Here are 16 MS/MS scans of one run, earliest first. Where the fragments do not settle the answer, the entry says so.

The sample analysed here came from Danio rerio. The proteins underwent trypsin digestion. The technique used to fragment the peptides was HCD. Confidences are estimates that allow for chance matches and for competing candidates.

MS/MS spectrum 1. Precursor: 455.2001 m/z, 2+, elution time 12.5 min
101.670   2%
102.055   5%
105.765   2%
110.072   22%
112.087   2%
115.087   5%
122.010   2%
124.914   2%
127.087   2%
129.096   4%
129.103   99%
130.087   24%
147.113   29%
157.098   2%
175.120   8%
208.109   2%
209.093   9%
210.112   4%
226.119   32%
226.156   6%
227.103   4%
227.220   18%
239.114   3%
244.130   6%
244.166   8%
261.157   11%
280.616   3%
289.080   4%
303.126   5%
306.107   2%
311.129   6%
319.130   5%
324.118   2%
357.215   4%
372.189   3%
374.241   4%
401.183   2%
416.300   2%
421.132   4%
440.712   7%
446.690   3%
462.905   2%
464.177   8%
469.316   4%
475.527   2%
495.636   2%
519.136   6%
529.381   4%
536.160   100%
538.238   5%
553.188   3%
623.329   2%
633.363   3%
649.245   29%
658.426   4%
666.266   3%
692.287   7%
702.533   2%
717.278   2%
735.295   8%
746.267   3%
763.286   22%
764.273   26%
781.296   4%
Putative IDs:
1) C[+45.9877]RDDINK (90%)
Species: Danio rerio
Measured neutral mass: 908.386 Da
Annotated peaks: b4 (536.160), y1-H2O (129.103), b5 (649.245), y1 (147.113), y1-NH3 (130.087), b6 (763.286), y2 (261.157), a6 (735.295), y2-NH3 (244.130), b4-NH3 (519.136), b2-NH3 (289.080), b3 (421.132), y3-NH3 (357.215), y3 (374.241), prec-NH3²⁺ (446.690), b6-NH3 (746.267), y6-NH3²⁺ (372.189), b2 (306.107), Imm-R-NH3 (112.087), a1 (122.010)

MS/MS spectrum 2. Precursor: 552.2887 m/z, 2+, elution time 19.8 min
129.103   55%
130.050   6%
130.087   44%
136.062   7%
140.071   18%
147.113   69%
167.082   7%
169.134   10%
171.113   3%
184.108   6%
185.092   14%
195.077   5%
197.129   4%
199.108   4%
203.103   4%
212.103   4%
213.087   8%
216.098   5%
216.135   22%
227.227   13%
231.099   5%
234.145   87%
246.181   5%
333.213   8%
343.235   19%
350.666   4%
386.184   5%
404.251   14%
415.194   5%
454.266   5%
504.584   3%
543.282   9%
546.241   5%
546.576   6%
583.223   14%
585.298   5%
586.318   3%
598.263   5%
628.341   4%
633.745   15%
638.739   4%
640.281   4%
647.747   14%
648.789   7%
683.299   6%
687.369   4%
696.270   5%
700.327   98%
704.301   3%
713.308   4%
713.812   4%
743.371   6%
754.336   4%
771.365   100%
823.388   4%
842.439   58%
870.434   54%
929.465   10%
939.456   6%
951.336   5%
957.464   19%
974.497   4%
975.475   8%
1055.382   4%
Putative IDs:
1) REELGDAVSK (99%)
Calculated mass: 1102.5619 Da
Cleavages seen: 6 of 9
Species: Danio rerio
Measured neutral mass: 1102.563 Da
Annotated peaks: b7 (771.365), b6 (700.327), y2 (234.145), y1 (147.113), a8 (842.439), y1-H2O (129.103), b8 (870.434), y1-NH3 (130.087), y2-H2O (216.135), b9 (957.464), y4 (404.251), y9-H2O (929.465), prec-H2O²⁺ (543.282), y3 (333.213), b6-NH3 (683.299), b9-H2O (939.456), a7 (743.371), b7²⁺ (386.184), b3 (415.194), b5 (585.298), b7-NH3 (754.336), b6²⁺ (350.666), internal-LG (171.113)

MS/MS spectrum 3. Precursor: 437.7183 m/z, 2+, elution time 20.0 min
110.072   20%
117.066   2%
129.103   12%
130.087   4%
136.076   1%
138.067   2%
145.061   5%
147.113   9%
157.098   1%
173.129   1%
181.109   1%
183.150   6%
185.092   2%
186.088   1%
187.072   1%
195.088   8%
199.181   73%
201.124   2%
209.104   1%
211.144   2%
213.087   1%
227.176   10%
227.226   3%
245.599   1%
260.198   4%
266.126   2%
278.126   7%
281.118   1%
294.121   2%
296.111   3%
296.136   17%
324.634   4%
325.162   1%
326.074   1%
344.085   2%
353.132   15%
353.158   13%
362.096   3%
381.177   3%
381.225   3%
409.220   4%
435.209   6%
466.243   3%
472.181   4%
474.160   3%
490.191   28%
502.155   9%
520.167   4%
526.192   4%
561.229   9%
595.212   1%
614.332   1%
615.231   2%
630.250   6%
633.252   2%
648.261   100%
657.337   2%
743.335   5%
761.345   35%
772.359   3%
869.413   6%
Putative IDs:
1) IISAHGC[+45.9877]K (90%)
Measured neutral mass: 873.422 Da
Annotated peaks: y6 (648.261), a2 (199.181), y7 (761.345), y4 (490.191), Imm-H (110.072), internal-SAH (296.136), y3 (353.132), internal-SAHG (353.158), y1-H2O (129.103), b2 (227.176), y5 (561.229), y1 (147.113), internal-HG (195.088), internal-SAH-H2O (278.126), y6-H2O (630.250), y7-H2O (743.335), y4-H2O (472.181), y6²⁺ (324.634), internal-ISAH (409.220), y1-NH3 (130.087), y7²⁺ (381.177), y2 (296.111), internal-HGC[+45.9877] (344.085), internal-AHG (266.126), internal-IS (201.124), internal-AH (209.104), y5²⁺ (281.118), y4²⁺ (245.599), internal-IS-CO (173.129), internal-AH-CO (181.109)

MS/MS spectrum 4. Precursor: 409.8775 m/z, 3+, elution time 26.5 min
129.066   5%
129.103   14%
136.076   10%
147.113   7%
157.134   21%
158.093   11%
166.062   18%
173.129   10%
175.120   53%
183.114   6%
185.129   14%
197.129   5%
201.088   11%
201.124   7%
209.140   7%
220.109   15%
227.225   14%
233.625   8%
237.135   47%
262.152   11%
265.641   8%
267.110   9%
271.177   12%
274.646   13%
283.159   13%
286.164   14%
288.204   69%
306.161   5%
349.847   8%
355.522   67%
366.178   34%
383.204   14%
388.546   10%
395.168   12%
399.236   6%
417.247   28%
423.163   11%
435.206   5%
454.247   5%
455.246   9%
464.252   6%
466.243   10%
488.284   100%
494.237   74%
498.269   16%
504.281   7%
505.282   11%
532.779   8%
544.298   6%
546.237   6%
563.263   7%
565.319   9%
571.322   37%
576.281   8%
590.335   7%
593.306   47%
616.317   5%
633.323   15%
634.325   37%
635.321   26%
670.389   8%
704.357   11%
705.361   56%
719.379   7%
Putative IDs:
1) VHEQVM(+15.99)AEIR (99%)
Calculated mass: 1226.6078 Da
Cleavages seen: 8 of 9
Species: Danio rerio
Measured neutral mass: 1226.611 Da
Annotated peaks: y4 (488.284), b4 (494.237), y2 (288.204), y1 (175.120), b2 (237.135), b5 (593.306), y5-CH4SO (571.322), b3 (366.178), y3 (417.247), y5 (635.321), y2-NH3 (271.177), internal-HEQ (395.168), y1-NH3 (158.093), internal-AE (201.088), prec-CH4SO³⁺ (388.546), a4 (466.243), internal-HE (267.110), b5-NH3 (576.281), y6-CH4SO (670.389), a2 (209.140), y3-H2O (399.236)

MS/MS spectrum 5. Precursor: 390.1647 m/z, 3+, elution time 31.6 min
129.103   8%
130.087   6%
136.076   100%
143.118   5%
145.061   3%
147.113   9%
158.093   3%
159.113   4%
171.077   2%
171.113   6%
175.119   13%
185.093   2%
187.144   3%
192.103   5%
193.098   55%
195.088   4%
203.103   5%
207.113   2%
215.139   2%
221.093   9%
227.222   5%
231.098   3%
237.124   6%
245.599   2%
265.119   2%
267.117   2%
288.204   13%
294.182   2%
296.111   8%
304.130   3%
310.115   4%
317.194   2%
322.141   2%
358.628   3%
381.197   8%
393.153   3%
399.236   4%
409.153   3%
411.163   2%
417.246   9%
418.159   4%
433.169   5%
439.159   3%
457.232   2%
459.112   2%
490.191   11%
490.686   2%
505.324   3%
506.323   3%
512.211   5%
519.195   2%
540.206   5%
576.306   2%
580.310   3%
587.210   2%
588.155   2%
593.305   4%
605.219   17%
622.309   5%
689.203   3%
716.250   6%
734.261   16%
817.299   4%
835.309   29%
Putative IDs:
1) LGYTEDGHC[+45.9877]K (90%)
Species: Danio rerio
Measured neutral mass: 1167.472 Da
Annotated peaks: Imm-Y (136.076), internal-GY-CO (193.098), y7 (835.309), y5 (605.219), y6 (734.261), y4 (490.191), internal-GY (221.093), y1 (147.113), y1-H2O (129.103), y2 (296.111), b2 (171.113), y6-H2O (716.250), internal-YT-CO (237.124), y1-NH3 (130.087), internal-TE-CO (203.103), y3 (433.169), a2 (143.118), internal-GH (195.088), internal-DGH (310.115), y7-H2O (817.299), y7²⁺ (418.159), y7-H2O²⁺ (409.153), internal-EDGH (439.159), internal-TE (231.098), y6-H2O²⁺ (358.628), internal-GYT-H2O (304.130), y5-H2O (587.210), y9-H2O²⁺ (519.195), internal-YT (265.119), y4²⁺ (245.599), y8-H2O²⁺ (490.686), internal-DGHC[+45.9877] (459.112), internal-GYT (322.141)

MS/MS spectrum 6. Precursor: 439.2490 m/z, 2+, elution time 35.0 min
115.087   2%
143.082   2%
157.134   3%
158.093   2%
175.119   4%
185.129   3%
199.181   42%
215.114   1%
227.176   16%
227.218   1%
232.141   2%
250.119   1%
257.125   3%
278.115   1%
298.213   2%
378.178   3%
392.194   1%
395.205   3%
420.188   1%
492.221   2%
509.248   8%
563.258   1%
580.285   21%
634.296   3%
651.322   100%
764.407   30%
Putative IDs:
1) ILAANYGR (70%)
2) IIAANYGR (30%)
I/L variants: identical fragment masses.
Measured neutral mass: 876.483 Da
Annotated peaks, assuming the first: y6 (651.322), a2 (199.181), y7 (764.407), y5 (580.285), b2 (227.176), y4 (509.248), y1 (175.119), internal-AAN (257.125), y3-NH3 (378.178), y3 (395.205), y6-NH3 (634.296), internal-LA-CO (157.134), internal-LA (185.129), b3 (298.213), y4-NH3 (492.221), y1-NH3 (158.093), internal-AA-CO (115.087), y2 (232.141), internal-AA (143.082), y5-NH3 (563.258), internal-NY-CO (250.119), internal-NY (278.115), internal-AANY (420.188), y2-NH3 (215.114)

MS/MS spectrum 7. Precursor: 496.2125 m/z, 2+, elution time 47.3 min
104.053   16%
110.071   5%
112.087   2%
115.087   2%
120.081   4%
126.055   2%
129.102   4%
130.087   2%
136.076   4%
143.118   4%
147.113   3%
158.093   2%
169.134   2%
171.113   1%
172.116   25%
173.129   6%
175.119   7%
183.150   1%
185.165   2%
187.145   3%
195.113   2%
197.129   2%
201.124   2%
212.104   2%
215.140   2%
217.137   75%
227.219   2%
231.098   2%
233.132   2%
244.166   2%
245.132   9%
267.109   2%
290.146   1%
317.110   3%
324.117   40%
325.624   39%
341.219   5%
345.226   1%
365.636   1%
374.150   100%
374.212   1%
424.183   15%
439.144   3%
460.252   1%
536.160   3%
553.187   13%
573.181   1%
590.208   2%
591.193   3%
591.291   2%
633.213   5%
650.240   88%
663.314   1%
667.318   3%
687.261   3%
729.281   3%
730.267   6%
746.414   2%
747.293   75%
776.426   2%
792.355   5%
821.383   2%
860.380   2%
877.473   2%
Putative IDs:
1) MLPPNDC[+45.9877]R (90%)
Species: Danio rerio
Measured neutral mass: 990.410 Da
Annotated peaks: y6²⁺ (374.150), y5 (650.240), a2 (217.137), y6 (747.293), y2 (324.117), y5²⁺ (325.624), Imm-M (104.053), internal-PPND (424.183), y4 (553.187), b2 (245.132), y1 (175.119), y6-NH3 (730.267), y5-NH3 (633.213), y3 (439.144), y5-NH3²⁺ (317.110), y4-NH3 (536.160), y6-H2O (729.281), internal-PN (212.104), y7 (860.380), y1-NH3 (158.093), Imm-R-NH3 (112.087), internal-PP (195.113), internal-PPNDC[+45.9877] (573.181), y6-NH3²⁺ (365.636)

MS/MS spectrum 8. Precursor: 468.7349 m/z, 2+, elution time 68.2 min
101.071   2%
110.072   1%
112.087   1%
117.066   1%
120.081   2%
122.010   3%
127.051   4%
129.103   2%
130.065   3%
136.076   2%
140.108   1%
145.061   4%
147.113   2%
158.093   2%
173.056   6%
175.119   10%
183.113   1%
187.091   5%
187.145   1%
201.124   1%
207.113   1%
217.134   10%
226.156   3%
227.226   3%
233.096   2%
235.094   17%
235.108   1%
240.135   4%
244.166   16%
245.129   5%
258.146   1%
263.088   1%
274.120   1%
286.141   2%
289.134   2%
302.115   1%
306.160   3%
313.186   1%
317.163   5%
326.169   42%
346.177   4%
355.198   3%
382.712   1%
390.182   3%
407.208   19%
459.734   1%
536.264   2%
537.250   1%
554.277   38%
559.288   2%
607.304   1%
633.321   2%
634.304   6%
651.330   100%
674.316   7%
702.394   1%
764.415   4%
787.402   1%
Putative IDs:
1) GDLPFTMR (99%)
Calculated mass: 935.4535 Da
Cleavages seen: 6 of 7
Species: Danio rerio
Measured neutral mass: 935.455 Da
Annotated peaks: y5 (651.330), y5²⁺ (326.169), y4 (554.277), y3 (407.208), internal-PF-CO (217.134), y1 (175.119), b2 (173.056), y5-NH3 (634.304), internal-PF (245.129), y5-H2O²⁺ (317.163), y6 (764.415), internal-PFT (346.177), a2 (145.061), y2 (306.160), y3-NH3 (390.182), b3 (286.141), y4-H2O (536.264), y1-NH3 (158.093), y5-H2O (633.321), y2-NH3 (289.134), Imm-F (120.081), internal-TM (233.096), y6²⁺ (382.712), y4-NH3 (537.250), prec-H2O²⁺ (459.734), Imm-R-NH3 (112.087), a3 (258.146)

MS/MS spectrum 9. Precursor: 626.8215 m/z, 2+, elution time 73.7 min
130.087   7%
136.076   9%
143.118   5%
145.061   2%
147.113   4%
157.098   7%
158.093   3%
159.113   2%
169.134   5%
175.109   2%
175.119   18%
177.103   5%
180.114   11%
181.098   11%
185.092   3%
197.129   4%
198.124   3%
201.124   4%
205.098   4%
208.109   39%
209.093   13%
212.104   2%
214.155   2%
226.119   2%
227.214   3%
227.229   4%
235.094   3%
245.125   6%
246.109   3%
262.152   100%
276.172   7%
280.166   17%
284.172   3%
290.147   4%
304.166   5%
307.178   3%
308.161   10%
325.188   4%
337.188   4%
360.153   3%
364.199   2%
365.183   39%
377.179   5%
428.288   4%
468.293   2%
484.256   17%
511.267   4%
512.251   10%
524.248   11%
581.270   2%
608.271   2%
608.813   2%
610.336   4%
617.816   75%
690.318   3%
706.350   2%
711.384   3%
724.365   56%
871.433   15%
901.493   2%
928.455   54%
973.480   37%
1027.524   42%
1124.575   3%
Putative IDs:
1) QPVGFVTFDSR (99%)
Calculated mass: 1251.6248 Da
Cleavages seen: 9 of 10
Measured neutral mass: 1251.628 Da
Annotated peaks: y2 (262.152), prec-H2O²⁺ (617.816), y6 (724.365), y8 (928.455), y9 (1027.524), b2-H2O (208.109), b4-NH3 (365.183), b9-H2O (973.480), y1 (175.119), y7 (871.433), b2-NH3 (209.093), y4 (524.248), b3-NH3 (308.161), b5-NH3 (512.251), internal-VG (157.098), y2-NH3 (245.125), y3 (377.179), internal-PV-CO (169.134), internal-VGF (304.166), internal-GF-CO (177.103), b3 (325.188), internal-VT (201.124), internal-PV (197.129), internal-GF (205.098), b6-H2O (610.336), b5-H2O (511.267), y3-NH3 (360.153), b3-H2O (307.178), y1-NH3 (158.093), y10 (1124.575), b7-H2O (711.384), a2 (198.124), y5-NH3 (608.271), b2 (226.119), y6-H2O (706.350), b4-H2O (364.199)

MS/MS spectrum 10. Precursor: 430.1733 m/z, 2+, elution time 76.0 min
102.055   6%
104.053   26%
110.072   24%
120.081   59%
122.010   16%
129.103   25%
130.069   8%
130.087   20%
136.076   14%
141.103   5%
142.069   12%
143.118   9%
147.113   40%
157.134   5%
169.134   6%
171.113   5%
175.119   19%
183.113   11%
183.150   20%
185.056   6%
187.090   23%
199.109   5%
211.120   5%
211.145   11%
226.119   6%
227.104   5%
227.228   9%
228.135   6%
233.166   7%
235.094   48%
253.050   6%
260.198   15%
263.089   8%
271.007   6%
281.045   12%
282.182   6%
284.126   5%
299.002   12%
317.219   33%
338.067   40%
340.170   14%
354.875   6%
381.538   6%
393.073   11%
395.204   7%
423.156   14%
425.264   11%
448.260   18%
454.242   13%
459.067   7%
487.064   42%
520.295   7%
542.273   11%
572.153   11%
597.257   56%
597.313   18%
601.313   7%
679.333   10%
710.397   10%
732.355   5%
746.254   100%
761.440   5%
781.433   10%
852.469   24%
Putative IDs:
1) LC[+45.9877]C[+45.9877]MGIK (90%)
Measured neutral mass: 858.332 Da
Annotated peaks: y6 (746.254), y5 (597.257), a2 (235.094), internal-C[+45.9877]C[+45.9877]MG (487.064), y1 (147.113), internal-C[+45.9877]MG (338.067), y3 (317.219), Imm-M (104.053), y1-H2O (129.103), y1-NH3 (130.087), y4 (448.260), y2 (260.198), b2 (263.089)

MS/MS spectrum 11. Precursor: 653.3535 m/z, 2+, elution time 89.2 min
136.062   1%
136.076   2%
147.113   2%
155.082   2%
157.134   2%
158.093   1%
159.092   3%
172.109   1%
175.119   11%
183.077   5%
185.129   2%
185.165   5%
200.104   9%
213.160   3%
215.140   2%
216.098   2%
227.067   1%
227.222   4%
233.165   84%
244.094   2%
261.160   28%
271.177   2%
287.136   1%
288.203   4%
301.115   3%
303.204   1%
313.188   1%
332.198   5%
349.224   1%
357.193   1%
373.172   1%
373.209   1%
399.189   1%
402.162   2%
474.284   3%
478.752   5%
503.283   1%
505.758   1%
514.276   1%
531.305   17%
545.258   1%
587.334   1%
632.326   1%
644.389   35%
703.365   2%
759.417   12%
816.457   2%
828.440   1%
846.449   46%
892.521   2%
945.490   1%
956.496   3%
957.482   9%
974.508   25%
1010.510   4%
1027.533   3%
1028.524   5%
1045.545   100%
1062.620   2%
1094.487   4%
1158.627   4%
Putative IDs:
1) FIAQSDIGWLR (99%)
Calculated mass: 1304.6877 Da
Cleavages seen: 10 of 10
Species: Danio rerio
Measured neutral mass: 1304.692 Da
Annotated peaks: y9 (1045.545), a2 (233.165), y7 (846.449), y5 (644.389), b2 (261.160), y8 (974.508), y4 (531.305), y6 (759.417), y1 (175.119), internal-AQ (200.104), y8-NH3 (957.482), y9-NH3 (1028.524), y8-H2O²⁺ (478.752), b3 (332.198), y10 (1158.627), y2 (288.203), y8-H2O (956.496), y9-H2O (1027.533), y3 (474.284), Imm-W (159.092), internal-IA (185.129), y2-NH3 (271.177), internal-QS (216.098), internal-AQSD (402.162), internal-IA-CO (157.134), internal-AQS (287.136), y4-NH3 (514.276), internal-SDIG (373.172), y7-H2O (828.440), internal-IAQ (313.188), internal-IGW (357.193), internal-AQ-CO (172.109), y1-NH3 (158.093)

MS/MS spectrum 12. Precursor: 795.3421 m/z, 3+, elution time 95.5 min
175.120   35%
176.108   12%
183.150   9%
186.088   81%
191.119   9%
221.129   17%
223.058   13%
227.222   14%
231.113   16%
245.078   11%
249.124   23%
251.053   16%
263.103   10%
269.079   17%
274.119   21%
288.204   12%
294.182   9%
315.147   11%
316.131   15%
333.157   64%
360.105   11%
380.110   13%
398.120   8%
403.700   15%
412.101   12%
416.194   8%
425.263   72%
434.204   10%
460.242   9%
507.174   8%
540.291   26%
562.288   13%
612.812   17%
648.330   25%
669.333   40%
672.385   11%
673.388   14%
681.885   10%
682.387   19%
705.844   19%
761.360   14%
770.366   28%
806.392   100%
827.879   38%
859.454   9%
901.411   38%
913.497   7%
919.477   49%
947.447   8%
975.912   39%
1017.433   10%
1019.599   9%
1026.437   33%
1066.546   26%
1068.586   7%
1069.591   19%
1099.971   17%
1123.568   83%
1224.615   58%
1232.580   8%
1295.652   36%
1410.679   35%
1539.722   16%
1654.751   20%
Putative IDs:
1) NAFTC[+45.9877]FDEDATGFIHEDHLR (90%)
Species: Danio rerio
Measured neutral mass: 2383.004 Da
Annotated peaks: y6 (806.392), y9 (1123.568), b2 (186.088), y3 (425.263), b3 (333.157), y10 (1224.615), y7 (919.477), y5 (669.333), y16²⁺ (975.912), y15²⁺ (901.411), y14²⁺ (827.879), y11 (1295.652), y12 (1410.679), y1 (175.120), y17²⁺ (1026.437), y13²⁺ (770.366), y8 (1066.546), y4 (540.291), y11²⁺ (648.330), internal-FT (249.124), y14 (1654.751), y12²⁺ (705.844), internal-FT-CO (221.129), y18²⁺ (1099.971), y10²⁺ (612.812), y13 (1539.722), internal-FT-H2O (231.113), internal-TC[+45.9877] (251.053), b3-NH3 (316.131), y6²⁺ (403.700), y13-H2O²⁺ (761.360), internal-TC[+45.9877]-CO (223.058), y9²⁺ (562.288), internal-FTC[+45.9877]-H2O (380.110), internal-C[+45.9877]FD (412.101), y2 (288.204), internal-DED (360.105), b3-H2O (315.147), internal-DE (245.078), y17-H2O²⁺ (1017.433), internal-FD (263.103), b4 (434.204), y7²⁺ (460.242), internal-FDED (507.174), b4-H2O (416.194), internal-FTC[+45.9877] (398.120)

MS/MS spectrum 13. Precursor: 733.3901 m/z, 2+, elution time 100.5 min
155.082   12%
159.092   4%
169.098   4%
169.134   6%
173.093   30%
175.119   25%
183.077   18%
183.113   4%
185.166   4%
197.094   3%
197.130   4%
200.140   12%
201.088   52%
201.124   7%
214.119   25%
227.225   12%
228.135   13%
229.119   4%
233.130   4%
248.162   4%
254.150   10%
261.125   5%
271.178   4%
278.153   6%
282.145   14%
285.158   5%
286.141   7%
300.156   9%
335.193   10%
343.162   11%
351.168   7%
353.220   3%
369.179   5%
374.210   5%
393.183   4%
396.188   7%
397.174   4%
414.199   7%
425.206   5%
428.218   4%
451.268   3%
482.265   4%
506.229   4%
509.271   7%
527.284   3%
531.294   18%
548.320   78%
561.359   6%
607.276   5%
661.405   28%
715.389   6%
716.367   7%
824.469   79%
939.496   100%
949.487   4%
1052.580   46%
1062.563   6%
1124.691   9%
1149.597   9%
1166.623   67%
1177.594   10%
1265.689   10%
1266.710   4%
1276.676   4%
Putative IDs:
1) EAVNLDYLPYLR (99%)
Calculated mass: 1464.7613 Da
Cleavages seen: 9 of 11
Species: Danio rerio
Measured neutral mass: 1464.766 Da
Annotated peaks: y7 (939.496), y6 (824.469), y4 (548.320), y9 (1166.623), b2 (201.088), y8 (1052.580), a2 (173.093), y5 (661.405), internal-VN (214.119), y1 (175.119), b2-H2O (183.077), y4-NH3 (531.294), b3-H2O (282.145), internal-NL (228.135), internal-NL-CO (200.140), internal-NLD (343.162), y10 (1265.689), y9-NH3 (1149.597), b3 (300.156), internal-LD-CO (201.124), b5-H2O (509.271), b4 (414.199), b4-H2O (396.188), internal-PY (261.125), internal-YLP (374.210), internal-AVN (285.158), internal-LD (229.119), b4-NH3 (397.174), y2-NH3 (271.178), internal-PY-CO (233.130), internal-NLDY (506.229), b5 (527.284), y3 (451.268)

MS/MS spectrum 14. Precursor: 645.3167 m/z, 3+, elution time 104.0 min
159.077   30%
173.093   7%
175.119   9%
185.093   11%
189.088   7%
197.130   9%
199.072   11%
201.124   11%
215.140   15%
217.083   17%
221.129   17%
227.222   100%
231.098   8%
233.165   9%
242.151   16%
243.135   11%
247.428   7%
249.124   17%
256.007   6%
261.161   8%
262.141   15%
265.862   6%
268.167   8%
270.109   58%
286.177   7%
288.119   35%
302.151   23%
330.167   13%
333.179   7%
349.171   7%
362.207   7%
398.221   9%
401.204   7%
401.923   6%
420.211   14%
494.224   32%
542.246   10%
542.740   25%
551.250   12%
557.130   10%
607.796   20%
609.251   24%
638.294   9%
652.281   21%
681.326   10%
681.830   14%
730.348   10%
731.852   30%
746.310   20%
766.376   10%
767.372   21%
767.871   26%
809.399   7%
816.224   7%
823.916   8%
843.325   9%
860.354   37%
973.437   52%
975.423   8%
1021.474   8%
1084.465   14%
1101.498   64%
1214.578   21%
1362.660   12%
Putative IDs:
1) ASELATFIQLNHDLGC[+45.9877]R (90%)
Species: Danio rerio
Measured neutral mass: 1932.928 Da
Annotated peaks: y9 (1101.498), b3-H2O (270.109), y8 (973.437), y7 (860.354), b3 (288.119), y4 (494.224), y12²⁺ (731.852), b2 (159.077), y13²⁺ M+1 (767.871), y9-NH3²⁺ (542.740), y5 (609.251), y13²⁺ (767.372), y10 (1214.578), y6 (746.310), y10²⁺ (607.796), internal-TF (249.124), internal-TF-CO (221.129), internal-SE (217.083), internal-IQ (242.151), internal-EL-CO (215.140), y9-NH3 (1084.465), y11²⁺ M+1 (681.830), internal-SEL (330.167), y9²⁺ (551.250), internal-EL (243.135), internal-SE-H2O (199.072), y11²⁺ (681.326), y9-H2O²⁺ (542.246), y1 (175.119), y7-NH3 (843.325), internal-FI-CO (233.165), y14²⁺ (823.916), internal-LAT-H2O (268.167), internal-FI (261.161), internal-SE-CO (189.088), internal-AT (173.093), internal-LAT (286.177), b4 (401.204), internal-TFI (362.207)

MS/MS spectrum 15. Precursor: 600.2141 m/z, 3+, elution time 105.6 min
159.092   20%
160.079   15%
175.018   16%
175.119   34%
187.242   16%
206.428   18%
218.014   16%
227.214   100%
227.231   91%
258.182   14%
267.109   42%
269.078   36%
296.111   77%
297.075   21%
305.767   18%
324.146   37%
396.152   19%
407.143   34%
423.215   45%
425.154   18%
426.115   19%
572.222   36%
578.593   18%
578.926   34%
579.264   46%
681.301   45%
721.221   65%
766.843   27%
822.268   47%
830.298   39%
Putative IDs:
1) VWHEEC[+45.9877]FTC[+45.9877]FEC[+45.9877]K (90%)
Species: Danio rerio
Measured neutral mass: 1797.620 Da
Annotated peaks: y2 (296.111), y5 (721.221), y6 (822.268), b3 (423.215), b5 (681.301), internal-HE (267.109), b6 (830.298), internal-WH (324.146), y4 (572.222), internal-C[+45.9877]F-CO (269.078), y3-H2O (407.143), internal-C[+45.9877]F (297.075), Imm-W (159.092), internal-EC[+45.9877]F (426.115), internal-HEE (396.152), y3 (425.154)

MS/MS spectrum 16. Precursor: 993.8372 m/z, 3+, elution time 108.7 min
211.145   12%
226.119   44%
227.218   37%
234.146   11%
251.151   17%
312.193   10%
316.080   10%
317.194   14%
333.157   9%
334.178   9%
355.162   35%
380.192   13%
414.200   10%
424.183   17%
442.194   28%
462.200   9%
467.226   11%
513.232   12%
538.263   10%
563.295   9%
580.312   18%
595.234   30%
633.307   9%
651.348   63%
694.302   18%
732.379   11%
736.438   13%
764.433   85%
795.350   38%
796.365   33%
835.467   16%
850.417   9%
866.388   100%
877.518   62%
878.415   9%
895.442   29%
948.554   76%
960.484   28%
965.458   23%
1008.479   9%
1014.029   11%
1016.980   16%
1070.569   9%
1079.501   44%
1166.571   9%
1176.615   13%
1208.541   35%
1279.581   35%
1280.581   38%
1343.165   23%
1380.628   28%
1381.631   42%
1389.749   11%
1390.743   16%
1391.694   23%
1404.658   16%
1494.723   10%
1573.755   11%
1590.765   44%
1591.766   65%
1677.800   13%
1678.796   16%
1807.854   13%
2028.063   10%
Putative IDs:
1) LHESLALIAPQESPLTAENVATVC[+45.9877]EAAR (90%)
Species: Danio rerio
Measured neutral mass: 2978.490 Da
Annotated peaks: y8 (866.388), b7 (764.433), b9 (948.554), y15 M+1 (1591.766), b6 (651.348), b8 (877.518), y15 (1590.765), internal-PQ (226.119), y10 (1079.501), y13 M+1 (1381.631), y12 M+1 (1280.581), y7 (795.350), internal-PQE (355.162), y11 (1208.541), y12 (1279.581), y5 (595.234), internal-PQES (442.194), y13 (1380.628), y9 (965.458), b5 (580.312), y6 (694.302), b2 (251.151), y16 M+1 (1678.796), b13 M+1 (1390.743), y3 (317.194), b3 (380.192), a7 (736.438), y16 (1677.800), internal-PL (211.145), b13 (1389.749), b4 (467.226), internal-PLT (312.193), internal-AENV (414.200)